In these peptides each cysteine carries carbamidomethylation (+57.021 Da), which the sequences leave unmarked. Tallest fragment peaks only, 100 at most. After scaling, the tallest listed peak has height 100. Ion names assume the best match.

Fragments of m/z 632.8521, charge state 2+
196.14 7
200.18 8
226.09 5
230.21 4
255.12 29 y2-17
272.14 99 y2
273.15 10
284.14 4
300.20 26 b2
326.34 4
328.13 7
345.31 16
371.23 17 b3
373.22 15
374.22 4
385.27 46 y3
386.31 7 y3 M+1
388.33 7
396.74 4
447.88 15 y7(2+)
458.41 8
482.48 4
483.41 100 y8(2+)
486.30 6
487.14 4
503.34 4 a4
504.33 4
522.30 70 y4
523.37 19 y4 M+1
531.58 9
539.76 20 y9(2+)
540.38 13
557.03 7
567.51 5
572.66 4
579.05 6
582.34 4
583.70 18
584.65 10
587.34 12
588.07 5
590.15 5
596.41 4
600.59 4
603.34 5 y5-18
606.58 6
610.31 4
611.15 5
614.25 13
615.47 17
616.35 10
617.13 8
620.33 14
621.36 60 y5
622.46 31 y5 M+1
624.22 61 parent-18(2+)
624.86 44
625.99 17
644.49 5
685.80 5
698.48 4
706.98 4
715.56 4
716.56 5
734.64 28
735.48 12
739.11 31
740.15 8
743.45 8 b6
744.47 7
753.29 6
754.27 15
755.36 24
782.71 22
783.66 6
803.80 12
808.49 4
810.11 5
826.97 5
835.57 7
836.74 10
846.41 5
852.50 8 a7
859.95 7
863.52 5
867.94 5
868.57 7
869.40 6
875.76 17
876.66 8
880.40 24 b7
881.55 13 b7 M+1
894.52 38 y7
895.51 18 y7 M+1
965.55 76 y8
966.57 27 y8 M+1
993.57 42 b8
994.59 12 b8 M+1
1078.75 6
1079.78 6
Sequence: WLACIVHLPR
Probability correct: 0.99
Modified residues: only the fixed ones
Chemical formula: C59H93N17O12S
Intensity explained: 57%
Source protein: 50S ribosomal protein L2, putative (Tb05.27M3.500, Q57Z57)
Taxon: Trypanosoma brucei
Observed mass: 1263.690 Da

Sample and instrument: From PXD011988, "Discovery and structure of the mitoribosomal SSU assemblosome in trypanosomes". Source species: Trypanosoma brucei brucei TREU927. Recorded for this sample: strain: TREU927; material: affinity-purified mitoribosomal small subunit assembly intermediate. The proteins were cleaved with trypsin. The data come from LTQ Orbitrap Elite. Fragment masses are of low resolution, good to about 0.5 m/z.